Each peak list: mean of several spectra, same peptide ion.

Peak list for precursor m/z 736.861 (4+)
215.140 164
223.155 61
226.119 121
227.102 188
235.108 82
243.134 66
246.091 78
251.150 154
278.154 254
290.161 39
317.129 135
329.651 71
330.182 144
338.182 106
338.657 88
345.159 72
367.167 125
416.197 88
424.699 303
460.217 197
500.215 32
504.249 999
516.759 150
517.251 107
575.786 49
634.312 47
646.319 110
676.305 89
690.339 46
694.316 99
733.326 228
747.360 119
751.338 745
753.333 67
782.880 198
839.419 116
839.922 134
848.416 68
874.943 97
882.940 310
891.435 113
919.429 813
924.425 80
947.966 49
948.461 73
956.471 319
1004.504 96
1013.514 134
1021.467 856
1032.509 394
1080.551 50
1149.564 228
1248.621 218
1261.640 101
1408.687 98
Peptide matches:
* HLSPDGSGPALFSLAN(deam)MVKPGTFDPEMK	0.99
Modified residues: deamidation on N16 | Theoretical neutral mass: 2943.4147 Da | Cleavages seen: 12 of 27 | Protein: Cell division protein ZipA (zipA, P77173) | Order taken from the database: H1-L2, P4-S7, F12-M17, P20-D24, P25-E26, M27-K28
Peak labels:
ion	m/z
a2	223.155
internal GPA	226.119
internal PE	227.102
internal FS	235.108
b2	251.150
y2	278.154
b3	338.182
b7-H2O++	338.657
b8-H2O++	367.167
b9++	424.699
b10++	460.217
y4	504.249
b11++	516.759
b7-H2O	676.305
b7	694.316
b8-H2O	733.326
b8	751.338
a10	891.435
b10	919.429
y17-H2O++	947.966
y17-H2O++ iso1	948.461
y18-H2O++	1004.504
y18++	1013.514
y9	1021.467
b11	1032.509
y10	1149.564
y11	1248.621

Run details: Biological source: Escherichia coli. Fragmentation was carried out by HCD.